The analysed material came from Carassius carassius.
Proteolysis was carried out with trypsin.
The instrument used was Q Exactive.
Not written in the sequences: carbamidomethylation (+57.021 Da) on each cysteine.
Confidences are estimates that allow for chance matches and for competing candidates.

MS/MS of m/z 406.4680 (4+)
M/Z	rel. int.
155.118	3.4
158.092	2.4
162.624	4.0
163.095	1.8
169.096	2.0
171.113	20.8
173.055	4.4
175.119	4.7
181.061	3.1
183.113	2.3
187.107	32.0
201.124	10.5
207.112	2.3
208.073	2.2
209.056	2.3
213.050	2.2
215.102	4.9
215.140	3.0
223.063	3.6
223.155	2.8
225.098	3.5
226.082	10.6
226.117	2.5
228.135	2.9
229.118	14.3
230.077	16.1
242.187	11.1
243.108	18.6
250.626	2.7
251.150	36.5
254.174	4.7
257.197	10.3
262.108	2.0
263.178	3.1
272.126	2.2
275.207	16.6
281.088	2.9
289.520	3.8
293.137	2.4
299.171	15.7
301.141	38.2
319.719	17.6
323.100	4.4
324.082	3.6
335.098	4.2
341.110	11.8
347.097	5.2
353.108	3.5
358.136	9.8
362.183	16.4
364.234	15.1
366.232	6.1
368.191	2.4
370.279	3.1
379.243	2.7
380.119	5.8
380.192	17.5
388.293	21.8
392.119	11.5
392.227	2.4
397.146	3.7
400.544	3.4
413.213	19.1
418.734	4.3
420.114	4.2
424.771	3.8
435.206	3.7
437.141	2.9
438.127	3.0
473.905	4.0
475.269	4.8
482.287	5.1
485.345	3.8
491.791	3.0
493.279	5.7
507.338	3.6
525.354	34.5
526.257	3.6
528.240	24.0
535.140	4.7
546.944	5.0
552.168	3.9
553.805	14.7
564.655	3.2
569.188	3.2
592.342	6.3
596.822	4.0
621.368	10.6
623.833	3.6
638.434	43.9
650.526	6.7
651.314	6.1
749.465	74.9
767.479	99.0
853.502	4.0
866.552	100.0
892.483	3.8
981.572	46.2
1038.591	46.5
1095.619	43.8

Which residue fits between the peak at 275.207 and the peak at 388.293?
Delta = 113.086; match: leucine or isoleucine (L/I) (residue mass 113.084).

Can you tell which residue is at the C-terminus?
Lysine, written K.

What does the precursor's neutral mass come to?
Computed: 1621.843 Da. Method: (m/z − 1.00728) × 4.

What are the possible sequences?
* AVQNDGGDVELHLKK | almost certain, 99%

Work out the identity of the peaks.
ion	m/z
y2	275.207
y3	388.293
y4	525.354
y4 2+	263.178
y5	638.434
y5 2+	319.719
y6	767.479
y7	866.552
y7 3+	289.520
y8	981.572
y9	1038.591
y10	1095.619
b2	171.113
b3	299.171
b4	413.213
b5	528.240
y2-H2O	257.197
y3-H2O	370.279
y4-H2O	507.338
y6-H2O	749.465
y7-H2O 2+	424.771
y8-H2O 2+	482.287
y11-H2O 2+	596.822
int(DG)	173.055
int(DV-CO)	187.107
int(VE-CO)	201.124
int(DV)	215.102
int(LH-CO)	223.155
int(VQ)	228.135
int(VE)	229.118
int(ND)	230.077
int(LK)	242.187
int(QN)	243.108
int(LH)	251.150
int(GDV)	272.126
int(QND)	358.136
int(ELH-H2O)	362.183
int(LHL)	364.234
int(HLK)	379.243
int(ELH)	380.192
int(ELHL)	493.279

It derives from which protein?
Gap junction protein (gja1b, A0A6P6RLY1, Carassius auratus), residues 115 to 129; number of other genes with the same peptide: 2.